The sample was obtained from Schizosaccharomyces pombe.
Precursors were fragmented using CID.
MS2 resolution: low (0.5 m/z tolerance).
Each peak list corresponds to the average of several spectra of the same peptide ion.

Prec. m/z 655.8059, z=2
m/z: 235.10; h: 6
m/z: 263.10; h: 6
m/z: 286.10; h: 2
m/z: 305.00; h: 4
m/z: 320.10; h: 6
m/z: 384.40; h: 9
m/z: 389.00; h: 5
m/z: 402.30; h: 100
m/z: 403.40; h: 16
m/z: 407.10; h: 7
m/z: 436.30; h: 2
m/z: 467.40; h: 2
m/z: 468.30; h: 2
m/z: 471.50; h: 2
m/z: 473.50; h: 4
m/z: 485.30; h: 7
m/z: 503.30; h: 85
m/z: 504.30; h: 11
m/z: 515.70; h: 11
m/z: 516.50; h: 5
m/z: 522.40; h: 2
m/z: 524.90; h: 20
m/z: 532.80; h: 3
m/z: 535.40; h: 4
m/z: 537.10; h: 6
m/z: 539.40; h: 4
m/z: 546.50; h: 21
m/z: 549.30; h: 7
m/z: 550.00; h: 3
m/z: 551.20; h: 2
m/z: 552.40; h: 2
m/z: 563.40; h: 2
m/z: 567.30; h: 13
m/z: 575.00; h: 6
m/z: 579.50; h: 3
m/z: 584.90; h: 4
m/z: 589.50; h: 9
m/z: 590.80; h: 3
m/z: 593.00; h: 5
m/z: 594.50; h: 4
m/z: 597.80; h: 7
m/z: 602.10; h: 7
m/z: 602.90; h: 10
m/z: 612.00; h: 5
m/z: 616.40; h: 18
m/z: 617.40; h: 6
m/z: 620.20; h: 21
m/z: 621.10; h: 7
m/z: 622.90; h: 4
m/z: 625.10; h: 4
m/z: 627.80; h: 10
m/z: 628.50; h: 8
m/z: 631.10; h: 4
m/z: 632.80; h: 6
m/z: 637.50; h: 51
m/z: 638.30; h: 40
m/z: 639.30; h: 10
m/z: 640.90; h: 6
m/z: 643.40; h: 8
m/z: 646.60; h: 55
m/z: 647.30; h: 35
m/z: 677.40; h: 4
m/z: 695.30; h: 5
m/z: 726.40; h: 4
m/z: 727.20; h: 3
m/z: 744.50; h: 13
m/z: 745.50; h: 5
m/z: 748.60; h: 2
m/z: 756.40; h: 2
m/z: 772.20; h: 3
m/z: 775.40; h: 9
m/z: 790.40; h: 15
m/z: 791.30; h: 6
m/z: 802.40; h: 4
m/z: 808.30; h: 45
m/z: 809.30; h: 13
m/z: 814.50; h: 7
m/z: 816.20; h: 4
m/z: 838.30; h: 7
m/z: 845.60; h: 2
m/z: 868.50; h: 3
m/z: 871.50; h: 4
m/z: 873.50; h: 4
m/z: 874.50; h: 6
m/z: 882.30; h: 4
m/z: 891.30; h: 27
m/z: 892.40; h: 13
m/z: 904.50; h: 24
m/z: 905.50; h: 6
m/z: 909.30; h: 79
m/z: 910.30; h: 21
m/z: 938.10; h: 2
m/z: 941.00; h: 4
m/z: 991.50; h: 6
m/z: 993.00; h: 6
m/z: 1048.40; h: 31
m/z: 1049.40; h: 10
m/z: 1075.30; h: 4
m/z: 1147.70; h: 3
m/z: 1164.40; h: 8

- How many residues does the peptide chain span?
  It has 12 residues.

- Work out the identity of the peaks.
  402.30 [y4] | 503.30 [y5 +T] | 616.40 [y6 +I] | 744.50 [y7 +Q] | 904.50 [y8 +C(+57.02)] | 991.50 [y9 +S] | 1048.40 [y10 +G] | 524.90 [y10++] | 263.10 [b2 +DF] | 320.10 [b3 +G] | 407.10 [b4 +S] | 567.30 [b5 +C(+57.02)] | 695.30 [b6 +Q] | 808.30 [b7 +I] | 909.30 [b8 +T] | 1164.40 [b11 +PSA] | 485.30 [y5-H2O] | 726.40 [y7-H2O] | 589.50 [y11-H2O++] | 549.30 [b5-H2O] | 790.40 [b7-H2O] | 891.30 [b8-H2O] | 235.10 [a2] | 646.60 [precursor-H2O++] | 403.40 [y4 iso1] | 504.30 [y5 iso1] | 617.40 [y6 iso1] | 745.50 [y7 iso1] | 809.30 [b7 iso1] | 905.50 [y8 iso1] | 910.30 [b8 iso1] | 1049.40 [y10 iso1]

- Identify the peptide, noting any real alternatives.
  DFGSC(+57.02)QITPSAK 99%

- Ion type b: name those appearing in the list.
  b2, b3, b4, b5, b6, b7, b8 and b11.

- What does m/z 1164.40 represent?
  m/z 1164.40: b11, the first 11 residues (DFGSCQITPSA), charge 1+.

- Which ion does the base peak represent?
  m/z 402.30 is labelled y4, which refers to the last 4 residues (PSAK), charge 1+.

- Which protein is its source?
  Chromatin structure-remodeling complex subunit snf21 (snf21, Q9UTN6), residues 130 to 141.